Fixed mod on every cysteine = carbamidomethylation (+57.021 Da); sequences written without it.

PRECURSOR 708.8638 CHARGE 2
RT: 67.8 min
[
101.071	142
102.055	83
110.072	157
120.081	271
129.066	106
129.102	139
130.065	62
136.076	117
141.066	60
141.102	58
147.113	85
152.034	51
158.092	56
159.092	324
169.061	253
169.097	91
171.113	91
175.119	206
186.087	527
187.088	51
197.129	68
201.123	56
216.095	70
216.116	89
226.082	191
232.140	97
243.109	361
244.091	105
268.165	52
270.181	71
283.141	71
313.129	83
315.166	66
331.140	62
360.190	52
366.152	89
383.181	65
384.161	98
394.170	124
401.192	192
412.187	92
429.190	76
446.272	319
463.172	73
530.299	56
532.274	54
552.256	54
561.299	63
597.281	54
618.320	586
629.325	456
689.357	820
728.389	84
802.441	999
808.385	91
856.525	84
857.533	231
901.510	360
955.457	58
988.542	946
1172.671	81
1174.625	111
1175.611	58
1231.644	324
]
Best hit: GQGWSVLAGDTLGR
Conf.: high
Chemical formula: C61H97N19O20; Calculated mass: 1415.7157 Da; Protein: Outer membrane protein beta-barrel domain-containing protein (MXAN_5716, Q1D0G9); Measured neutral mass: 1415.713 Da
Fragment annotation: 101.071 [imm. Q]; 129.066 [AG internal]; 158.092 [a2]; 159.092 [imm. W]; 169.061 [b2-NH3]; 171.113 [LG internal]; 175.119 [y1]; 186.087 [b2]; 187.088 [b2 iso1]; 226.082 [b3-NH3]; 232.140 [y2]; 243.109 [b3]; 244.091 [AGD internal]; 313.129 [GWS-H2O internal]; 331.140 [GWS internal]; 401.192 [a4]; 429.190 [b4]; 446.272 [y4]; 561.299 [y5]; 597.281 [b6-H2O]; 618.320 [y6]; 689.357 [y7]; 802.441 [y8]; 901.510 [y9]; 988.542 [y10]; 1174.625 [y11]; 1231.644 [y12]
Apparently also in the isolation window: APVYVYDFAQNEVPGQEAK [z=3] - 147.113 [y1]; 169.097 [b2]; 268.165 [b3]; 530.299 [b5]; 532.274 [y5]; 629.325 [y6]; 728.389 [y7]; 808.385 [b7]; 955.457 [b8]

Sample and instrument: The biological material was derived from Myxococcus xanthus DK 1622. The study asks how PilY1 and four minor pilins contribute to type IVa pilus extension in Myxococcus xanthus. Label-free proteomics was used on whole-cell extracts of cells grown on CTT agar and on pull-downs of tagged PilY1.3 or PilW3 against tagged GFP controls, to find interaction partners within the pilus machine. Recorded for this sample: strain: DK1622 derivative. The peptides result from digestion with trypsin. The instrument in this experiment was Q Exactive.